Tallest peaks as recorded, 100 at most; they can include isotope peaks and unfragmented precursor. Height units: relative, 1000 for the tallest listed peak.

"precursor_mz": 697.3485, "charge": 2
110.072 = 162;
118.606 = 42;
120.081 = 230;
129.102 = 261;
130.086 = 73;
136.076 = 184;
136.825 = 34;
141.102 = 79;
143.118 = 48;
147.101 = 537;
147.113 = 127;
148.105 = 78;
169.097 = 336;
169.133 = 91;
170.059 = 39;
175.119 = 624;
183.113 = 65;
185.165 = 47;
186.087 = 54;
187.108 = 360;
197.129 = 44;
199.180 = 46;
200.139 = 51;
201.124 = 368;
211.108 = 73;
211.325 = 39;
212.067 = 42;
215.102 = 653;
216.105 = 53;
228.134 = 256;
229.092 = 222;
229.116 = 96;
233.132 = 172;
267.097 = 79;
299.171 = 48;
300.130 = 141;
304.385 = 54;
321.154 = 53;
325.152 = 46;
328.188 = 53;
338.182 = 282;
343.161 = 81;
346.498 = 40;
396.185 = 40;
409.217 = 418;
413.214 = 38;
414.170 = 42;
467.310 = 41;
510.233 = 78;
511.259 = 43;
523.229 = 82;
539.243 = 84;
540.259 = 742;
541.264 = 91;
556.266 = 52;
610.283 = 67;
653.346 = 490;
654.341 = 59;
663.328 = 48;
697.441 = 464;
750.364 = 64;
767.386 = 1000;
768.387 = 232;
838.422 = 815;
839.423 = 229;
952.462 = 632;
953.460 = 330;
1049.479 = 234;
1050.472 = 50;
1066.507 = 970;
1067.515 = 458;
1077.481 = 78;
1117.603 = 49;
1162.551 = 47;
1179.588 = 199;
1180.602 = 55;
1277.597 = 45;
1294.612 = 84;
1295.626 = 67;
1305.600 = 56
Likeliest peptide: VDINNANIMAYR - confident, 99%
Elemental formula: C59H96N18O19S
Calculated monoisotopic mass: 1392.6820 Da
Intensity explained: 74%
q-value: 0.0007
Measured neutral mass: 1392.682 Da
Order taken from the database: none
Fragment annotation: 175.12 is y1 +R, 338.18 is y2 +Y, 409.22 is y3 +A, 540.26 is y4 +M, 653.35 is y5 +I, 767.39 is y6 +N, 838.42 is y7 +A, 952.46 is y8 +N, 1066.51 is y9 +N, 1179.59 is y10 +I, 1294.61 is y11 +D, 215.10 is b2 +VD, 328.19 is b3 +I, 556.27 is b5 +NN, 321.15 is y2-17, 523.23 is y4-17, 750.36 is y6-17, 1049.48 is y9-17, 1162.55 is y10-17, 1277.60 is y11-17, 539.24 is b5-17, 610.28 is b6-17, 187.11 is a2, 186.09 is internal NA, 200.14 is internal IN-28, 201.12 is internal DI-28, 228.13 is internal IN, 229.09 is internal NN, 229.12 is internal DI, 299.17 is internal ANI, 300.13 is internal NNA, 343.16 is internal DIN, 413.21 is internal INNA, 414.17 is internal NNAN, 136.08 is imm(Y), 216.11 is b2 iso1, 541.26 is y4 iso1, 768.39 is y6 iso1, 839.42 is y7 iso1, 953.46 is y8 iso1, 1067.52 is y9 iso1, 1180.60 is y10 iso1, 1295.63 is y11 iso1

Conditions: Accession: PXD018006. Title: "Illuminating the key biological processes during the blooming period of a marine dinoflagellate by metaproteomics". The origin of the sample is Prorocentrum donghaiense. Conditions of this sample: material: cells (field phytoplankton); setting: coastal sea, dinoflagellate bloom area; extract: tryptic peptides, high-pH reversed-phase fraction. Digest: trypsin. MS/MS on Q Exactive HF, fragmentation by HCD.